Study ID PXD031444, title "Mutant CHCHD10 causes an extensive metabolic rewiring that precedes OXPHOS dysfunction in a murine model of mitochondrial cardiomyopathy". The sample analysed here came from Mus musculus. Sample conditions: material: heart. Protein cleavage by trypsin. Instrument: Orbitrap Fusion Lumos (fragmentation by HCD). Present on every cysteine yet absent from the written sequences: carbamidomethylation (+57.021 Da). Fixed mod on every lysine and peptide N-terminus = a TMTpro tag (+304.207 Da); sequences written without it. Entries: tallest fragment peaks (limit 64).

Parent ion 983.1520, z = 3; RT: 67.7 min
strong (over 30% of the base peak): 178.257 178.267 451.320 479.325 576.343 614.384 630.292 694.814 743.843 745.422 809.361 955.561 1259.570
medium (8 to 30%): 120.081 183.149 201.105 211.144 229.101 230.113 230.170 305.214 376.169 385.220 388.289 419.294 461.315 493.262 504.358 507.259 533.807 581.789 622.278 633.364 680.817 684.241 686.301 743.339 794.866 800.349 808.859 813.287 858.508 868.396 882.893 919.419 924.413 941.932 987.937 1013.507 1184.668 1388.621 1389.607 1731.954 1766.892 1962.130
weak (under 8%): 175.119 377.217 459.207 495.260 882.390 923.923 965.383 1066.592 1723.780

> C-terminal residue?
The residue is lysine (K).

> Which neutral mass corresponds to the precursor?
By the relation M = (m/z − 1.00728) × 3, M is 2946.434 Da.

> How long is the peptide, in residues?
Its length is 19 residues.

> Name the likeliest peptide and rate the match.
  RN(+0.98)GHNEMDEPMFTQPLMYK, probability 95%

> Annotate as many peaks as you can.
Imm-F 120.081 | PL-CO internal 183.149 | PM-CO internal 201.105 | PL internal 211.144 | PM internal 229.101 | TQ internal 230.113 | tag ion 305.214 | PMF internal 376.169 | y(1) 451.320 | b(1) 461.315 | b(6) 2+ 507.259 | b(2) 576.343 | y(2) 614.384 | b(8) 2+ 630.292 | b(3) 633.364 | b(9)-NH3 2+ 686.301 | b(9) 2+ 694.814 | b(10) 2+ 743.339 | b(10) 2+ iso1 743.843 | y(3) 745.422 | b(11)-NH3 2+ 800.349 | b(11) 2+ 808.859 | b(11) 2+ iso1 809.361 | y(4) 858.508 | b(12) 2+ 882.390 | b(12) 2+ iso1 882.893 | b(13)-NH3 2+ 924.413 | y(5) 955.561 | b(14)-H2O 2+ 987.937 | b(6) 1013.507 | y(6)-NH3 1066.592 | y(7) 1184.668 | b(8) 1259.570 | b(9) 1388.621

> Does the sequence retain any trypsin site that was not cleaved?
Total missed: 1 (after R1).